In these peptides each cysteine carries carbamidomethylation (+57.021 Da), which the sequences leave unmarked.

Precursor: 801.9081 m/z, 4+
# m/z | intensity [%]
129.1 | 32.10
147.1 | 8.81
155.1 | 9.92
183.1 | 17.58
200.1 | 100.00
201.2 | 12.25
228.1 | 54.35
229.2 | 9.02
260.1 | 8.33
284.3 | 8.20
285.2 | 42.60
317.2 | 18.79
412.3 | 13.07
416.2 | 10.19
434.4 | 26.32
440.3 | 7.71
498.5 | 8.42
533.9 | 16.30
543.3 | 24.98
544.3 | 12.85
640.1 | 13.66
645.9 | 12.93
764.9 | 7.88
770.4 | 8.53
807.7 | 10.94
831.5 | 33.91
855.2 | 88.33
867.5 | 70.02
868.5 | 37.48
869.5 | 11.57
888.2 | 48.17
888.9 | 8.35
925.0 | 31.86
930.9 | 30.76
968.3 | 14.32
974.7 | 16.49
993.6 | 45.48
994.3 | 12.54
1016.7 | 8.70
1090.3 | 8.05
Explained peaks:
147.1,y1 +K
317.2,y3 +AV
543.3,y5 +PE
770.4,y8 +GAV
867.5,y9 +P
434.4,y9++
498.5,y10++ +K
533.9,y11++ +A
645.9,y18+++
1090.3,y20++ +ED
764.9,y21+++ +L
807.7,y22+++ +Q
930.9,y26+++
993.6,y28+++ +GM
228.1,b2 +NL
285.2,b3 +G
416.2,b4 +M
129.1,y1-H2O
1016.7,y19-H2O++
200.1,a2
831.5,b23+++ or y23+++
855.2,b24+++ or y24+++
888.2,b25+++ or y25+++
968.3,y18++ or y27-H2O+++
868.5,y9 M+1
Best hit: NLGMQVAAQLEDWREANPDAKPGAVPEAVK [high]
Formula: C139H222N40O45S
Monoisotopic mass: 3203.6033 Da
Bonds covered: 14 of 29
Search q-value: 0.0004
From protein: DNA-directed RNA polymerase subunit beta (rpoB, A0ABU5LLR7)
Protein positions: 1154-1183
Neutral mass: 3203.603 Da

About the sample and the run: Organisms in this study: Rhizobium sp. Leaf68 and Sphingomonas sp. Leaf257. Protease for the digest: trypsin. Measured on Orbitrap Fusion (HCD). Low-resolution MS/MS; allow 0.5 m/z on fragment masses.